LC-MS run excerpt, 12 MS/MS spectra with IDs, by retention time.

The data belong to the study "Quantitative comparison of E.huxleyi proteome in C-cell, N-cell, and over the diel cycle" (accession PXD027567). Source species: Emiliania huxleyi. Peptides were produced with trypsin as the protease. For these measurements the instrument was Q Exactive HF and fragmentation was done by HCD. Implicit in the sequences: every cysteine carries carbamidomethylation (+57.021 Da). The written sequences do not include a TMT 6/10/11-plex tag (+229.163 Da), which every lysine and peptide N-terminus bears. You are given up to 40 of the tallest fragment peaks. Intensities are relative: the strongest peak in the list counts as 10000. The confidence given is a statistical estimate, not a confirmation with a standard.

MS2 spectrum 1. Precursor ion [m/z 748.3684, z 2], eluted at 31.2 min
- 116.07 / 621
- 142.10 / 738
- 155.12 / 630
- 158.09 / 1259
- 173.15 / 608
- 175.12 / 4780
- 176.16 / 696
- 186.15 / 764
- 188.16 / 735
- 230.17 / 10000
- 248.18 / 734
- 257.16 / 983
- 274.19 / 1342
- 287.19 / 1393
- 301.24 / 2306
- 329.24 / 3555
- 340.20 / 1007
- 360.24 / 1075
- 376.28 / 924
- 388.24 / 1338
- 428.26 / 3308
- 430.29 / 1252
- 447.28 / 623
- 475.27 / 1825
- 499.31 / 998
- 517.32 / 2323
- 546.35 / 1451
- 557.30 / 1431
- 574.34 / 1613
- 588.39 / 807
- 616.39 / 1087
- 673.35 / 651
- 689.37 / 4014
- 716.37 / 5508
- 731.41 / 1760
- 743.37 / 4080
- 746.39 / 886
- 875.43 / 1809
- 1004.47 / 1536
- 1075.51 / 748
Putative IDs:
1) GTSVDGEEAM[Oxidation]VR (99%)
Observed mass: 1494.722 Da
Peak labels:
158.09 → y1-NH3
175.12 → y1
230.17 → cleaved tag
257.16 → y2-NH3
274.19 → y2
287.19 → b1
360.24 → a2
388.24 → b2
428.26 → y4-CH4SO
447.28 → a3
475.27 → b3
546.35 → a4
557.30 → y5-CH4SO
574.34 → b4
689.37 → b5
716.37 → p-CH4SO++
743.37 → y7-CH4SO
746.39 → b6
875.43 → b7
1004.47 → b8
1075.51 → b9

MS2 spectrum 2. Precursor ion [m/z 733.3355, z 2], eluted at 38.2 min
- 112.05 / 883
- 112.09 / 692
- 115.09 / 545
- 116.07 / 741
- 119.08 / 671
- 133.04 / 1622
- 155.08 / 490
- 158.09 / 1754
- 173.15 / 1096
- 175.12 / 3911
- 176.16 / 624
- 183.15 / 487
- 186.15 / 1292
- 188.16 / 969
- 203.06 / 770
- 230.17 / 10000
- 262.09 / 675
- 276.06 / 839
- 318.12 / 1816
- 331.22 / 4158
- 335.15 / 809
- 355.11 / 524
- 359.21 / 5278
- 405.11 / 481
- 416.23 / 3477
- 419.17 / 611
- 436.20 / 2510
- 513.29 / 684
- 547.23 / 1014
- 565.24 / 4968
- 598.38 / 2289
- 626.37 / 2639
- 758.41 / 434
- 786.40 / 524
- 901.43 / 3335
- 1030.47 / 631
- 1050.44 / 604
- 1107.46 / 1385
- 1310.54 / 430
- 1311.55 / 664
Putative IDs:
1) EGPLCDETCR (99%)
Observed mass: 1464.656 Da
Peak labels:
112.09 → Imm-R-NH3
133.04 → Imm-C(cam)
155.08 → internal GP
158.09 → y1-NH3
175.12 → y1
230.17 → cleaved tag
262.09 → internal TC
276.06 → internal CD
318.12 → y2-NH3
331.22 → a1
335.15 → y2
359.21 → b1
405.11 → internal CDE
416.23 → b2
419.17 → y3-NH3
436.20 → y3
513.29 → b3
547.23 → y4-H2O
565.24 → y4
598.38 → a4
626.37 → b4
758.41 → a5
786.40 → b5
901.43 → b6
1030.47 → b7
1050.44 → y8
1107.46 → y9

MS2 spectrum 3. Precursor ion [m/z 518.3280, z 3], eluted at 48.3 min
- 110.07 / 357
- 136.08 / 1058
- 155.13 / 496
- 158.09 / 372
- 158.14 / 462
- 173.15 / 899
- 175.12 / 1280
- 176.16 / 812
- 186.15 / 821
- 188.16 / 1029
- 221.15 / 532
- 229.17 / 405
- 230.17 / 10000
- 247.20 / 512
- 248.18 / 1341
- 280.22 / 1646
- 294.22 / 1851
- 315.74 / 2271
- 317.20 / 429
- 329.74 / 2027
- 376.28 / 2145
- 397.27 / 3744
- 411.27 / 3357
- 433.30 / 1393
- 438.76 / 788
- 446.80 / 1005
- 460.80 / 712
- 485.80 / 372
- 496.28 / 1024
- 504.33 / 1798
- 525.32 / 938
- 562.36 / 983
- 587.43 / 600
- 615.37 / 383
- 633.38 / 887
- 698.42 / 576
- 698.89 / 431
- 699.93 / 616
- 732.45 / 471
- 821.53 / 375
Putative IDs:
1) KAYVEAGK (99%)
Observed mass: 1551.962 Da
Peak labels:
136.08 → Imm-Y
230.17 → cleaved tag
294.22 → b1++
329.74 → b2++
376.28 → y1
411.27 → b3++
433.30 → y2
460.80 → b4++
504.33 → y3
525.32 → b5++
587.43 → b1
615.37 → y4-H2O
633.38 → y4
732.45 → y5
821.53 → b3

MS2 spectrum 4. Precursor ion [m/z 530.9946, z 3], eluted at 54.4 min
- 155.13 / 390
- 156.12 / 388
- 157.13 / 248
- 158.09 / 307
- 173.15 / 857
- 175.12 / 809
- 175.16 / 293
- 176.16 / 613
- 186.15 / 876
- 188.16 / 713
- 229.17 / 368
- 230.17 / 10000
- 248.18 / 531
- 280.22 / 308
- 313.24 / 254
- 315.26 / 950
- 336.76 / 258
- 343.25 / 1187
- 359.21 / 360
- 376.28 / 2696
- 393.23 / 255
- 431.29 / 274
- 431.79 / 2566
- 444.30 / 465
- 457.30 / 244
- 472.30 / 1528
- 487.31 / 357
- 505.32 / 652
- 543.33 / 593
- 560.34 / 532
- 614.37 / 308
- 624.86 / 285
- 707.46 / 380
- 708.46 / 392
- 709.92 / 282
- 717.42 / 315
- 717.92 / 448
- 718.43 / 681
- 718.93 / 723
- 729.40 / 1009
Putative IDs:
1) LEAADKEK (99%)
Observed mass: 1589.962 Da
Peak labels:
230.17 → cleaved tag
315.26 → a1
343.25 → b1
376.28 → y1
431.79 → y3++
444.30 → a2
472.30 → b2
487.31 → y2-H2O
505.32 → y2
543.33 → b3
560.34 → y6++
614.37 → b4
624.86 → y7++
729.40 → b5

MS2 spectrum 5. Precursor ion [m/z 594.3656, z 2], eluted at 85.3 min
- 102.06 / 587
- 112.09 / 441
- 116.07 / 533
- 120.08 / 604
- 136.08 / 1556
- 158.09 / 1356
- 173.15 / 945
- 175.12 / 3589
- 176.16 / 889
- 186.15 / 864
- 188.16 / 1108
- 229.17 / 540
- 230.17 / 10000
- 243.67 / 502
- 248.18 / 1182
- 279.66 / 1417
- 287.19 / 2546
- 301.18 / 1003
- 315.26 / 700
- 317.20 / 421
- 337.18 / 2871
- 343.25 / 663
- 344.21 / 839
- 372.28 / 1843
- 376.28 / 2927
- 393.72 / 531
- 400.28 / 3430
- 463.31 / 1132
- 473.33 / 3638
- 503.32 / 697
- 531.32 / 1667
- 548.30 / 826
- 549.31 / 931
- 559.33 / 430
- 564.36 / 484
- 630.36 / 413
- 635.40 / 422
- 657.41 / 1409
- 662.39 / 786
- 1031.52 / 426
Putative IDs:
1) GLMPSPK (98%)
Observed mass: 1186.717 Da
Peak labels:
230.17 → cleaved tag
287.19 → b1
372.28 → a2
376.28 → y1
400.28 → b2
473.33 → y2
503.32 → a3
531.32 → b3
657.41 → y4

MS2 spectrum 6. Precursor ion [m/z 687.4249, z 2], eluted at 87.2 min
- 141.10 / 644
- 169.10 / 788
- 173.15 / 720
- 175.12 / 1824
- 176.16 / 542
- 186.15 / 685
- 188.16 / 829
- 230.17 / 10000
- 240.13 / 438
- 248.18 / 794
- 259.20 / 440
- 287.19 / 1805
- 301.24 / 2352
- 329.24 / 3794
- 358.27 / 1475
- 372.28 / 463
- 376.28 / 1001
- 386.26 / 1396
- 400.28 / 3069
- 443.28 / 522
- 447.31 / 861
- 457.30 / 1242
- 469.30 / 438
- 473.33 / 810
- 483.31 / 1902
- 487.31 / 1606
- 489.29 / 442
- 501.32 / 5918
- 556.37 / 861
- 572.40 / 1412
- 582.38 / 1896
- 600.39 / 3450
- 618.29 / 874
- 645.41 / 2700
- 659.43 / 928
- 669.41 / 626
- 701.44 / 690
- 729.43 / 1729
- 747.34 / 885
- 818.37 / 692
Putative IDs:
1) GVTLEPTKA (99%)
Observed mass: 1372.835 Da
Peak labels:
230.17 → cleaved tag
259.20 → a1
287.19 → b1
358.27 → a2
386.26 → b2
447.31 → y2
469.30 → b3-H2O
487.31 → b3
556.37 → internal PTK
572.40 → a4
582.38 → b4-H2O
600.39 → b4
645.41 → y4
701.44 → a5
729.43 → b5

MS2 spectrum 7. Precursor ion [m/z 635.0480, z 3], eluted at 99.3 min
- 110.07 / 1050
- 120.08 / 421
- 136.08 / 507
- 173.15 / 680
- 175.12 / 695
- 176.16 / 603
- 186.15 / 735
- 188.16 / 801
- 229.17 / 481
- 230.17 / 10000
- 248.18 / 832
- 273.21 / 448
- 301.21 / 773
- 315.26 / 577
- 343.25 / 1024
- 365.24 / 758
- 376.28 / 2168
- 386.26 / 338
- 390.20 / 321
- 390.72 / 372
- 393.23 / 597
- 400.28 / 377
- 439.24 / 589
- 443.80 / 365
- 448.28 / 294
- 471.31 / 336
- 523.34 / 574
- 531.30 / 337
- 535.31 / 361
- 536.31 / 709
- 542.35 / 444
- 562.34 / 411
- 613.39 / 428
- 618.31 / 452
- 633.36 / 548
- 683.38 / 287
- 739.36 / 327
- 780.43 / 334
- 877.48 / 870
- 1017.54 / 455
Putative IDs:
1) LWKPTQEGEK (90%)
Observed mass: 1902.122 Da
Peak labels:
230.17 → cleaved tag
315.26 → a1
343.25 → b1
376.28 → y1
443.80 → b3++
562.34 → y3
1017.54 → y7

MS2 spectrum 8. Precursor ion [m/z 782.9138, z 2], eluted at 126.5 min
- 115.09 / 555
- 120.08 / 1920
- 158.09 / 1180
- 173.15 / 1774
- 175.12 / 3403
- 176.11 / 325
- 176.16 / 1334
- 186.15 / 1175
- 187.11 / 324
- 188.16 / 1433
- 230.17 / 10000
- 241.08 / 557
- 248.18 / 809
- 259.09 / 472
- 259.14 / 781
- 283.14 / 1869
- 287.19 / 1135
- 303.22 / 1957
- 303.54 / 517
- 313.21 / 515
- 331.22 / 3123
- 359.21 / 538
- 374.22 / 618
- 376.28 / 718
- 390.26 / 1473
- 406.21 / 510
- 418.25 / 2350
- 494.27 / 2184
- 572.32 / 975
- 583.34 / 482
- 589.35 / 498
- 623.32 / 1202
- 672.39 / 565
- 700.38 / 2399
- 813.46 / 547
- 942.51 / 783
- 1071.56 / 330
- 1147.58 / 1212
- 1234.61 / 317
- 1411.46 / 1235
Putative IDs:
1) TSPGQIEEAFTR (99%)
Observed mass: 1563.813 Da
Peak labels:
120.08 → Imm-F
158.09 → y1-NH3
175.12 → y1
230.17 → cleaved tag
241.08 → internal EE-H2O
259.09 → internal EE
259.14 → y2-NH3
283.14 → internal PGQ
303.22 → a1
331.22 → b1
390.26 → a2
406.21 → y3-NH3
418.25 → b2
494.27 → y4
572.32 → b4
623.32 → y5
672.39 → a5
700.38 → b5
813.46 → b6
942.51 → b7
1071.56 → b8
1147.58 → y10
1234.61 → y11

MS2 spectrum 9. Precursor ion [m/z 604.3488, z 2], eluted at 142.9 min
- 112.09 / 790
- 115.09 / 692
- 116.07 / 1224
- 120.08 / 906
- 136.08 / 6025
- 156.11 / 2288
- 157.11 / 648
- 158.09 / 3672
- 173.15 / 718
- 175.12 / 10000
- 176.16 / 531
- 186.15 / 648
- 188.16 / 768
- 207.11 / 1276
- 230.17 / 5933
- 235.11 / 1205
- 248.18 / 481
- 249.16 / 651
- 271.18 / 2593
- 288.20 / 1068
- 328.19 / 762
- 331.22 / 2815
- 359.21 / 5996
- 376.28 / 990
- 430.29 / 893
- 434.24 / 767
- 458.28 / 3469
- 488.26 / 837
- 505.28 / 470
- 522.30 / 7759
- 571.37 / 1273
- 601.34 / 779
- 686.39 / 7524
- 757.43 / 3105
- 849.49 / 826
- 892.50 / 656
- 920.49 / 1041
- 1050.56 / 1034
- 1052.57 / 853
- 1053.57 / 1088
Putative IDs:
1) EVLDAYLR (99%)
Observed mass: 1206.683 Da
Peak labels:
112.09 → Imm-R-NH3
136.08 → Imm-Y
157.11 → y1-H2O
158.09 → y1-NH3
175.12 → y1
207.11 → internal AY-CO
230.17 → cleaved tag
235.11 → internal AY
271.18 → y2-NH3
288.20 → y2
328.19 → internal VLD
331.22 → a1
359.21 → b1
430.29 → a2
434.24 → y3-NH3
458.28 → b2
505.28 → y4-NH3
522.30 → y4
571.37 → b3
686.39 → b4
757.43 → b5
849.49 → y7
892.50 → a6
920.49 → b6

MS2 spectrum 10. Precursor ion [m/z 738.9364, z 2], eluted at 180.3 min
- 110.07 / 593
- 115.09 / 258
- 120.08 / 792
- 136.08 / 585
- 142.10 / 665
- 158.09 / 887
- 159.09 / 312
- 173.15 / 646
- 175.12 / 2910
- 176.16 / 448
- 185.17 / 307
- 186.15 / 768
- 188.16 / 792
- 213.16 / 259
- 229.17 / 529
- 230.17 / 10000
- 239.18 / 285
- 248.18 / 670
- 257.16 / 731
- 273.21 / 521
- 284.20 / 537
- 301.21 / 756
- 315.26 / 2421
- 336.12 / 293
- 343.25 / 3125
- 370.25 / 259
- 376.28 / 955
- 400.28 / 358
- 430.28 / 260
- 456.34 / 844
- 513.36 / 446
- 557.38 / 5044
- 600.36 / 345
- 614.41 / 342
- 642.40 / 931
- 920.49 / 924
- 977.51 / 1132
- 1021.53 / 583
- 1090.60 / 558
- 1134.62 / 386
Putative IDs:
1) IIGEYDGLIVR (99%)
Observed mass: 1475.858 Da
Peak labels:
136.08 → Imm-Y
158.09 → y1-NH3
175.12 → y1
185.17 → internal IV-CO
213.16 → internal IV
230.17 → cleaved tag
257.16 → y2-NH3
284.20 → internal GLI
315.26 → a1
336.12 → internal YDG
343.25 → b1
370.25 → y3-NH3
456.34 → b2
513.36 → b3
557.38 → y5
614.41 → a4
642.40 → b4
920.49 → b6
977.51 → b7
1021.53 → y9
1090.60 → b8
1134.62 → y10

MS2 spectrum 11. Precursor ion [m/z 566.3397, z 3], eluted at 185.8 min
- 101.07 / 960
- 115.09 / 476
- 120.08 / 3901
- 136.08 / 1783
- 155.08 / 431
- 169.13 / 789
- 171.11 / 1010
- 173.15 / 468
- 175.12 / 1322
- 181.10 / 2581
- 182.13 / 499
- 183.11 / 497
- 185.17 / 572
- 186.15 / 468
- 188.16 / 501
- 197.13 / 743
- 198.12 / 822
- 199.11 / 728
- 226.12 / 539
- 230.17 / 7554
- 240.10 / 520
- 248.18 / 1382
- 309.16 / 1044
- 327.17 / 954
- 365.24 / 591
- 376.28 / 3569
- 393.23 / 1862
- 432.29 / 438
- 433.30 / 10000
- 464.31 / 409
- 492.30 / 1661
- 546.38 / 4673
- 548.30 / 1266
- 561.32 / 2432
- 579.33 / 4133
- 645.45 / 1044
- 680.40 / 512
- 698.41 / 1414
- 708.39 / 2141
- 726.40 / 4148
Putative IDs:
1) YVSFPTQVLGK (99%)
Observed mass: 1695.997 Da
Peak labels:
101.07 → Imm-Q
120.08 → Imm-F
136.08 → Imm-Y
171.11 → internal LG
181.10 → internal PT-H2O
199.11 → internal PT
230.17 → cleaved tag
309.16 → internal PTQ-H2O
327.17 → internal PTQ
365.24 → a1
376.28 → y1
393.23 → b1
433.30 → y2
464.31 → a2
492.30 → b2
546.38 → y3
561.32 → b3-H2O
579.33 → b3
645.45 → y4
698.41 → a4
708.39 → b4-H2O
726.40 → b4

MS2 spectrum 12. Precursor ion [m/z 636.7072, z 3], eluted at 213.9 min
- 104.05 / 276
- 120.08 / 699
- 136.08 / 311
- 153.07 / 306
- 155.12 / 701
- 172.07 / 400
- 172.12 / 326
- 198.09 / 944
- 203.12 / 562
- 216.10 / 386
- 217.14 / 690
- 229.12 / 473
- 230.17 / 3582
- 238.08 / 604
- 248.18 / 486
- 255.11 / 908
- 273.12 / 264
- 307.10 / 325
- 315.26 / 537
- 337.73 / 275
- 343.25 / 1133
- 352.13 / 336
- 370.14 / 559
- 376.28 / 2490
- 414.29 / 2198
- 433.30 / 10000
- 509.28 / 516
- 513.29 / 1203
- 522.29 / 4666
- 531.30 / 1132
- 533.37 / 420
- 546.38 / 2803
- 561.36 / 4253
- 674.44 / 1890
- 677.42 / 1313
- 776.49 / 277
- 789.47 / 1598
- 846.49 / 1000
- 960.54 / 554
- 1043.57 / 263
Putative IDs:
1) IAFLDGNTAVMLGK (99%)
Observed mass: 1907.100 Da
Peak labels:
104.05 → Imm-M
120.08 → Imm-F
172.07 → internal GN
198.09 → internal NT-H2O
216.10 → internal NT
229.12 → internal LD
230.17 → cleaved tag
255.11 → internal GNT-H2O
273.12 → internal GNT
315.26 → a1
343.25 → b1
376.28 → y1
414.29 → b2
433.30 → y2
533.37 → a3
546.38 → y3
561.36 → b3
674.44 → b4
677.42 → y4
776.49 → y5
789.47 → b5
846.49 → b6
960.54 → b7
1043.57 → b8-H2O